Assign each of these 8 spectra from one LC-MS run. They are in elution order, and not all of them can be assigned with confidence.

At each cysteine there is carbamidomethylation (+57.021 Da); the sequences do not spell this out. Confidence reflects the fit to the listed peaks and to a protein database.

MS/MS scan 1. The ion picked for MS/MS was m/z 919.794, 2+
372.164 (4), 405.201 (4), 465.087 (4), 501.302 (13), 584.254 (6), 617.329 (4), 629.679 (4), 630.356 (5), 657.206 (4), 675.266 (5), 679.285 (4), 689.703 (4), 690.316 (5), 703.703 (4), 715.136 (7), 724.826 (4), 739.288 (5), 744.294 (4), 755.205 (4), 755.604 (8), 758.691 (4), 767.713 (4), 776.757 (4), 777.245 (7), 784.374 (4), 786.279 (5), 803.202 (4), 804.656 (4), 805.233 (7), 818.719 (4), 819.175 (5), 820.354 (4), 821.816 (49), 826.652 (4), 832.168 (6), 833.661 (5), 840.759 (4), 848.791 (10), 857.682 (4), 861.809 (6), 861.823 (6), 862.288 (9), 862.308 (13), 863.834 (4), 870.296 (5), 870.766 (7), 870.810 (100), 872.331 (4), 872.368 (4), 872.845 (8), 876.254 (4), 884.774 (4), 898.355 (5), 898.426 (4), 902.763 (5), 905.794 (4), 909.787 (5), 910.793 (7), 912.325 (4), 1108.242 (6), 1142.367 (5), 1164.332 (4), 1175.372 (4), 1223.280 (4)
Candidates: {"GNDS[Phospho]DGEGES[Phospho]DDPEKK": 0.90}
Theoretical neutral mass: 1837.5928 Da; Bond coverage: 5 of 15; Species: Homo sapiens; Observed mass: 1837.573 Da
Matched peaks: 501.30 y4 | 657.21 b7-H3PO4 | 776.76 y13++ | 870.81 precursor-H3PO4++ | 898.36 y7 | 910.79 precursor-H2O++ | 1108.24 b10 | 1223.28 b11

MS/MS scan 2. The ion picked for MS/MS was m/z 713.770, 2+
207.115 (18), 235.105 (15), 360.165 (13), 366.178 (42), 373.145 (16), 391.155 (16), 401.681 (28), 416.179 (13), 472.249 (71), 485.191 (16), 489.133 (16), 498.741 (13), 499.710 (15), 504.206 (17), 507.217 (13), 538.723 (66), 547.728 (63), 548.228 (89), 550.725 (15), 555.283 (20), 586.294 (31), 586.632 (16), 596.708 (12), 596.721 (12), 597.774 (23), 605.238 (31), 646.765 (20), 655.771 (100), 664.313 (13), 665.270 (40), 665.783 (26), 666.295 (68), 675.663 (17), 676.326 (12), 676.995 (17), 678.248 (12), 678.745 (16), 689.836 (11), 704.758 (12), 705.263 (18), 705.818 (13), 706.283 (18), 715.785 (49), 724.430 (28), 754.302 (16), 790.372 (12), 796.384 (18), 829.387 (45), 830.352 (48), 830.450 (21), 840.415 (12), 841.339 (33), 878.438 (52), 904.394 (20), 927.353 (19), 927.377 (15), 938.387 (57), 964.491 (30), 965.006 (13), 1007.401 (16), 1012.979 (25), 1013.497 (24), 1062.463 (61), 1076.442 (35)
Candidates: {"AYSS[Phospho]PSTT[Phospho]PEAR": 0.90}
Theoretical neutral mass: 1425.5215 Da; Bond coverage: 6 of 11; Species: Homo sapiens; Observed mass: 1425.525 Da
Matched peaks: 207.12 a2 | 235.11 b2 | 391.16 b4-H3PO4 | 472.25 y4 | 489.13 b4 | 504.21 y9-H3PO4++ | 547.73 y10-H3PO4++ | 555.28 y5-H3PO4 | 596.72 y10++ | 678.25 y11++ | 678.75 y11++ iso1 | 704.76 precursor-H2O++ | 705.26 precursor-NH3++ | 754.30 y6 | 840.42 y8-H3PO4 | 841.34 y7 | 938.39 y8 | 1007.40 y9-H3PO4

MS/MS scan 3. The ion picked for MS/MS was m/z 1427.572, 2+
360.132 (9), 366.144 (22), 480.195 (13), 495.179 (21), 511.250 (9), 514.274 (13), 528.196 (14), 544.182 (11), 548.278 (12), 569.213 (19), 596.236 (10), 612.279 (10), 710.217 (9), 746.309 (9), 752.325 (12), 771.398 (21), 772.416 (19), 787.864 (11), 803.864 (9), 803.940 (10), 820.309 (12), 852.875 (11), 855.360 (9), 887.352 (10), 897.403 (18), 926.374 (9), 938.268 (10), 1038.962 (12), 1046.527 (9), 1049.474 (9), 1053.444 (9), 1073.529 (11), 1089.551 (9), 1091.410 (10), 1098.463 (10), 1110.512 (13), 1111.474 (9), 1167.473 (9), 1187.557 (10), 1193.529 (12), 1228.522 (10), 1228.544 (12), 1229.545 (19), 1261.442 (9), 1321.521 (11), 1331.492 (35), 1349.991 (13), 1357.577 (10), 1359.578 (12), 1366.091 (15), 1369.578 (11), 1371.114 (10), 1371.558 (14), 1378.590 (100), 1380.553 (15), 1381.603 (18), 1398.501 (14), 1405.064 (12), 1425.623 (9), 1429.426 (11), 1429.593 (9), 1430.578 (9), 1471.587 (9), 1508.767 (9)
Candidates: {"WDS[Phospho]YENFNQHHEDSVDGSLTHTR": 0.35, "WDSYENFNQHHEDS[Phospho]VDGSLTHTR": 0.20}
Observed mass: 2853.129 Da
Matched peaks (first sequence): 514.27 y4 | 771.40 y7 | 1038.96 y18-NH3++ | 1187.56 y11 | 1193.53 y20++ | 1331.49 b22-H2O++ | 1378.59 precursor-H3PO4++

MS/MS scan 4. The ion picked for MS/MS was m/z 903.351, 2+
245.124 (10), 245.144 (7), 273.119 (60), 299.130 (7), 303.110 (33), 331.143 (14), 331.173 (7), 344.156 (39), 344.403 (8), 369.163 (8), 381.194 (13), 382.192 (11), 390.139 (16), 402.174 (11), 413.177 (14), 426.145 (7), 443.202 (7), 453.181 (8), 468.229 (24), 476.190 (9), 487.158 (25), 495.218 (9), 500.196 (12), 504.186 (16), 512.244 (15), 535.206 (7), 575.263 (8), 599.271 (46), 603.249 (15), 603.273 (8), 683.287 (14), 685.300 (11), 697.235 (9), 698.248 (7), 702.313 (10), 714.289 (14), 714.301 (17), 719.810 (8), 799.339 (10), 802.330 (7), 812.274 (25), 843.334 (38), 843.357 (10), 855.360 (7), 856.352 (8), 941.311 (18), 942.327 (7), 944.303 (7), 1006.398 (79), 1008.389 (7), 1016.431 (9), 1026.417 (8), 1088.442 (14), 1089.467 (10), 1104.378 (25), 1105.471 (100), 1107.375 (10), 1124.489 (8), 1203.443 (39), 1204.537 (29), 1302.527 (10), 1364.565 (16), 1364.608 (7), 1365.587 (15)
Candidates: {"NSAACVVYEDMSHS[Phospho]R": 0.55, "NSAACVVYEDMS[Phospho]HSR": 0.40}
Species: Homo sapiens; Observed mass: 1804.687 Da
Matched peaks (first sequence): 245.12 a3 | 273.12 b3 | 303.11 AAC internal | 331.14 ACV internal | 344.16 b4 | 381.19 y3-H3PO4 | 468.23 y4-H3PO4 | 476.19 a5 | 487.16 b5-NH3 | 504.19 b5 | 575.26 a6 | 599.27 y5-H3PO4 | 603.25 b6 | 685.30 b7-NH3 | 697.24 y5 | 702.31 b7 | 714.30 y6-H3PO4 | 812.27 y6 | 843.33 y7-H3PO4 | 941.31 y7 | 1006.40 y8-H3PO4 | 1104.38 y8 | 1105.47 y9-H3PO4 | 1203.44 y9 | 1204.54 y10-H3PO4 | 1302.53 y10 | 1364.57 y11-H3PO4

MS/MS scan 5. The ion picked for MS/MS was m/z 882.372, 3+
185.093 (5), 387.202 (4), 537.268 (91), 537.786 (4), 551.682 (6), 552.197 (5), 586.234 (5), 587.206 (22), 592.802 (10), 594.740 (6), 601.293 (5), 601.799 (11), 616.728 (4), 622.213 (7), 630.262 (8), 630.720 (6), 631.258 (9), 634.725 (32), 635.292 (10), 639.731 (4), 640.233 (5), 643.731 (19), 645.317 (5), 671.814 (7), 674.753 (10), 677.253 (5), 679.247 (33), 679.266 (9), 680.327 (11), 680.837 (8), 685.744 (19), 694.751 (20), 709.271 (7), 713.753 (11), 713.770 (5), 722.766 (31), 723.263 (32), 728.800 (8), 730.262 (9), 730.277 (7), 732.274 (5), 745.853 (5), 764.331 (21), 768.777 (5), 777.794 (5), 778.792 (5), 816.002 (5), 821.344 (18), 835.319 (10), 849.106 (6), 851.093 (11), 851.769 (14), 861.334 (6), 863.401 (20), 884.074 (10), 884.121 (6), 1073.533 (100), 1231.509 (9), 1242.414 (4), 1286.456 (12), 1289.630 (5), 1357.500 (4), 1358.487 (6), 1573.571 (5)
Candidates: {"[Acetyl]-AAPEEHDS[Phospho]PTEASQPIVEEEETK": 0.90}
Theoretical neutral mass: 2644.1065 Da; Bond coverage: 9 of 22; Species: Homo sapiens; Observed mass: 2644.094 Da
Matched peaks: 185.09 b2 | 537.27 y9++ | 594.74 b11-H3PO4++ | 601.29 y10++ | 630.26 b12-H3PO4++ | 634.73 b11-H2O++ | 635.29 y5 | 643.73 b11++ | 671.81 y12-NH3++ | 679.25 b12++ | 680.33 y12++ | 713.77 b13-H2O++ | 722.77 b13++ | 723.26 b13++ iso1 | 764.33 y6 | 777.79 b14-H2O++ | 835.32 b15++ | 861.33 b8-H3PO4 | 863.40 y7 | 1073.53 y9 | 1286.46 b11 | 1357.50 b12

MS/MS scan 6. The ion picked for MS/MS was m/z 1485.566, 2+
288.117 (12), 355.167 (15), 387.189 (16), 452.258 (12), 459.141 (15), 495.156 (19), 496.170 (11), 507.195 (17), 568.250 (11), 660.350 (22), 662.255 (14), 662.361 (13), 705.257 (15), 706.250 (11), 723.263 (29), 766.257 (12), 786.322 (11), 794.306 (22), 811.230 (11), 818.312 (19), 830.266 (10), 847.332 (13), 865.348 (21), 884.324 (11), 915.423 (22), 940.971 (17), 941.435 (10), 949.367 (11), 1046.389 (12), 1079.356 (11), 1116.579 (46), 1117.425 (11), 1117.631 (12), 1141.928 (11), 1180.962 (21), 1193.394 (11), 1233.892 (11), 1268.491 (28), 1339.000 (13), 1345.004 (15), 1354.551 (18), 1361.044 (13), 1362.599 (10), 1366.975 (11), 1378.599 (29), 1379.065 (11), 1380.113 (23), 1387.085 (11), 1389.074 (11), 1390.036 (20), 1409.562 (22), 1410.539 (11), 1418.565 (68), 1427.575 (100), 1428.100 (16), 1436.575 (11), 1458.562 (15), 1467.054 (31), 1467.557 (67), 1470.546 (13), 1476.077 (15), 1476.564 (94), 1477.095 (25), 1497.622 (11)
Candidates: {"VEM[Oxidation]MSEAALNGNGDDLNNYDS[Phospho]DDQEK": 0.85}
Theoretical neutral mass: 2969.1216 Da; Bond coverage: 6 of 25; Species: Homo sapiens; Observed mass: 2969.117 Da
Matched peaks: 288.12 SEA internal | 387.19 y3-NH3 | 495.16 EM[Oxidation]MS internal | 507.20 b4 | 705.26 b6-H2O | 723.26 b6 | 794.31 b7 | 818.31 y7-H3PO4 | 847.33 b8-H2O | 865.35 b8 | 1079.36 y8 | 1193.39 y9 | 1418.57 b14-NH3 | 1436.58 precursor-H3PO4++ | 1476.56 precursor-H2O++

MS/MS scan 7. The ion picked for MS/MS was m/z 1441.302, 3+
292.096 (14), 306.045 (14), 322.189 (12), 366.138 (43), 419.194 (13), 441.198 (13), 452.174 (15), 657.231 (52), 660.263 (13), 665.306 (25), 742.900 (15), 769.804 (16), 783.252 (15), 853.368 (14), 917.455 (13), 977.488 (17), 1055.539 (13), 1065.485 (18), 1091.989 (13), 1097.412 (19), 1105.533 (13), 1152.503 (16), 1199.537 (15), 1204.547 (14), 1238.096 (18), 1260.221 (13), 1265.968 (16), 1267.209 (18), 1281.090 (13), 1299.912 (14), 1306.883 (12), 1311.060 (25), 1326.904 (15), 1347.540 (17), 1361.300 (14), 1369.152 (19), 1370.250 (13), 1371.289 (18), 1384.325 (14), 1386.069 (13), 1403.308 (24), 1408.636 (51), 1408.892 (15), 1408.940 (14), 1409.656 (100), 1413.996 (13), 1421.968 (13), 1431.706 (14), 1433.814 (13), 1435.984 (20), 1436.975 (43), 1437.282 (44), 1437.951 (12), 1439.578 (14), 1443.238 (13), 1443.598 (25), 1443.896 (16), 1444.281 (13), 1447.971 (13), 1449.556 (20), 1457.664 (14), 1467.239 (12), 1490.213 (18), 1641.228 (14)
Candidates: {"S[Phospho]EPVINNDNPLESNDEKEGQEATCSRPQIVPEPMDFR": 0.55}
Observed mass: 4320.884 Da
Matched peaks: 322.19 y2 | 665.31 y5 | 742.90 y12++ | 1238.10 y21++ | 1408.64 precursor-H3PO4+++

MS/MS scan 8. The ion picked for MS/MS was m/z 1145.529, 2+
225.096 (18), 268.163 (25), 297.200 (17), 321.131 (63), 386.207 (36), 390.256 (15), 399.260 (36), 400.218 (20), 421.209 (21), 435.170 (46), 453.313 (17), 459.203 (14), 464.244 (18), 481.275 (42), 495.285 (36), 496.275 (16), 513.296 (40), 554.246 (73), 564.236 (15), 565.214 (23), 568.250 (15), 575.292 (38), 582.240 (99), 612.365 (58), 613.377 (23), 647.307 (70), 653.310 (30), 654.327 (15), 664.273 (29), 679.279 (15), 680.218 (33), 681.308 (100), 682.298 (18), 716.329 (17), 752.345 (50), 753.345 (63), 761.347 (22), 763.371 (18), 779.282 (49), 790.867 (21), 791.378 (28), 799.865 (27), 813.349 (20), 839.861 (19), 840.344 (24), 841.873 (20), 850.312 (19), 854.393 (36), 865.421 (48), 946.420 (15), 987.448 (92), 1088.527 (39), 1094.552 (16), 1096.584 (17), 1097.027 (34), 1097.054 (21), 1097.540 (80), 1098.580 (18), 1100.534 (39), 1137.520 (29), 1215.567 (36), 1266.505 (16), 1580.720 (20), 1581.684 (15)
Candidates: {"ATLLNVPDLSDSIHS[Phospho]ANASER": 0.75, "ATLLNVPDLSDS[Phospho]IHSANASER": 0.10}
Species: Homo sapiens; Observed mass: 2289.043 Da
Matched peaks (first sequence): 268.16 b3-H2O | 399.26 b4 | 495.29 b5-H2O | 496.28 b5-NH3 | 513.30 b5 | 612.37 b6 | 647.31 y6 | 716.33 y7-H3PO4 | 790.87 y15-H3PO4++ | 839.86 y15++ | 946.42 y17++ | 1266.51 y11 | 1580.72 y15-H3PO4 | 1581.68 y14

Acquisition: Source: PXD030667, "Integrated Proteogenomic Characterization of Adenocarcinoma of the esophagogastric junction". The sample was prepared from Homo sapiens. The enzyme used for digestion was trypsin. Mass spectrometer used: autoflex.